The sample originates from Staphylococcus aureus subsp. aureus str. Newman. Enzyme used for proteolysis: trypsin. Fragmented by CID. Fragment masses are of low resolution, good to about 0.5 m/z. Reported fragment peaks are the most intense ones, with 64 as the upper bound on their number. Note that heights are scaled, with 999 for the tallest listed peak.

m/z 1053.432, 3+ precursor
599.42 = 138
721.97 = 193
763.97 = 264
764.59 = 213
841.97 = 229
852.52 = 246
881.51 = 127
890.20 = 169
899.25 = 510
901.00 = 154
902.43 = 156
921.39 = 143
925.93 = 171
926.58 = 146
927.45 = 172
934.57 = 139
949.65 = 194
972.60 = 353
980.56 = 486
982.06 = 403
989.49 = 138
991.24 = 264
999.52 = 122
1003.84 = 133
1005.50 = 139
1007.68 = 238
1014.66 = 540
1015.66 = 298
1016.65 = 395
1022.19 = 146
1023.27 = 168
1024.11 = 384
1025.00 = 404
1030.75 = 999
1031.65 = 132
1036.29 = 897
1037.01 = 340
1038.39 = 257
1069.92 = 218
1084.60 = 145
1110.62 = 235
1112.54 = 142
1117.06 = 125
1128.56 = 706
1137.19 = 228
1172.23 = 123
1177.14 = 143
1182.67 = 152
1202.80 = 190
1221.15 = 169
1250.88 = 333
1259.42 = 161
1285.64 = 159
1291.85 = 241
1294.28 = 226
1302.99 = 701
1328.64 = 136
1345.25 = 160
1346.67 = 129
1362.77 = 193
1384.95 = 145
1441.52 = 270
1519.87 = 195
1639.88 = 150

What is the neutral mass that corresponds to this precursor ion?
In daltons, 3157.274, from (m/z − 1.00728) × 3.

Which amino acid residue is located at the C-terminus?
R (arginine).

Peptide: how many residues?
It contains 25 residues.

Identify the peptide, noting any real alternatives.
YNNYSNNNQSYNYNNYNSYNTNSYR[+10.0083] (very strong)

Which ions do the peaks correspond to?
y_6 764.59
y_13++ 841.97
b_7-H2O 852.52
y_14++ 899.25
y_7 927.45
b_15++ 934.57
y_15++ 980.56
y_8 1014.66
y_8 iso1 1015.66
y_16++ 1024.11
a_9 1084.60
y_9-H2O 1110.62
b_9 1112.54
y_9 1128.56
y_20++ 1259.42
y_10 1291.85
y_21++ 1302.99
b_22++ or b_11 1362.77
y_23++ 1441.52
y_12 1519.87
b_13 1639.88

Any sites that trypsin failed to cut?
No.